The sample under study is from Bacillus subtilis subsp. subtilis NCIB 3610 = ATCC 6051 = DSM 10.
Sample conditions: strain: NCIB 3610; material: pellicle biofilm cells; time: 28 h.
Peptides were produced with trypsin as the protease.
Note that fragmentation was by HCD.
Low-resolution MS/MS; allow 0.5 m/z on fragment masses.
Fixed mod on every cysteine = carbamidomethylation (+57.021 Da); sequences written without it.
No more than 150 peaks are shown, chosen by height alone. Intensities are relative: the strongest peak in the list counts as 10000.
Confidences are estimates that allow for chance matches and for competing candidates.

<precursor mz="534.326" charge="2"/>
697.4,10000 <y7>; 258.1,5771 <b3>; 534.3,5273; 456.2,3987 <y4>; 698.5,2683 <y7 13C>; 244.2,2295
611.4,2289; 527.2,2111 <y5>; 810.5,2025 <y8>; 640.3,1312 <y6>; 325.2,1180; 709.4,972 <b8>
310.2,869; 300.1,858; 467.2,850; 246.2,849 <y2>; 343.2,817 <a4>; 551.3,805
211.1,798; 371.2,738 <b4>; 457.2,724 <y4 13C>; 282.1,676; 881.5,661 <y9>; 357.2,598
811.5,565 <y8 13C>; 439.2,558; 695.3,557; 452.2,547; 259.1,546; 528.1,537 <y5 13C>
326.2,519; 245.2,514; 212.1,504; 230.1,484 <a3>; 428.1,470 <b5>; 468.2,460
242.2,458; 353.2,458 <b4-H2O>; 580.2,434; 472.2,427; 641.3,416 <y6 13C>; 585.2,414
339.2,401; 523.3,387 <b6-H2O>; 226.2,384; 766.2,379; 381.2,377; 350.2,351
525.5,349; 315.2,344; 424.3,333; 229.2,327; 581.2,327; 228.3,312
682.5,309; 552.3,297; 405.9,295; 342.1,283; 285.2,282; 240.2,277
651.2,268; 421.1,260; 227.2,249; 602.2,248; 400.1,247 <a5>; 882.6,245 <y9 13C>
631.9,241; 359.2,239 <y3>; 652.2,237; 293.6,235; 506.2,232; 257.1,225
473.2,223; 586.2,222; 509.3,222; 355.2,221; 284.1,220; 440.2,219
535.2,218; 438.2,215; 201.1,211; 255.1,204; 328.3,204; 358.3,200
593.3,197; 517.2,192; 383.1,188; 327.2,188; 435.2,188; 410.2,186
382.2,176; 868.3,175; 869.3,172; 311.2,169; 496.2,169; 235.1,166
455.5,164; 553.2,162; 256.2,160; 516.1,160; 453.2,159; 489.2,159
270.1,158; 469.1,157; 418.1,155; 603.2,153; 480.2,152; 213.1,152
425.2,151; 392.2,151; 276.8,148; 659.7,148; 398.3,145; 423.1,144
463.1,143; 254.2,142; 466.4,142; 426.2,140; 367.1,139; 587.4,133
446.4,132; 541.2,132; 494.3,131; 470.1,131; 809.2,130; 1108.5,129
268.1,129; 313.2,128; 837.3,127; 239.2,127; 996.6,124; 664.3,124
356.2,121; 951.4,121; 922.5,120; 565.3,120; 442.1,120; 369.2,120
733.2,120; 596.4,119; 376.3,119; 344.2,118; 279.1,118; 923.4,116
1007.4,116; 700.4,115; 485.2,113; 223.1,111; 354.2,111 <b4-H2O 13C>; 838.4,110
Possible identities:
#1 ADALGLAPLVK - 99%
Modified residues: none
Monoisotopic mass: 1066.6386 Da
Matched intensity: 47%
Cleavages seen: 8 of 10
Protein's organism: Bacillus subtilis
Residues whose order the peaks leave open: A1-D2, V10-K11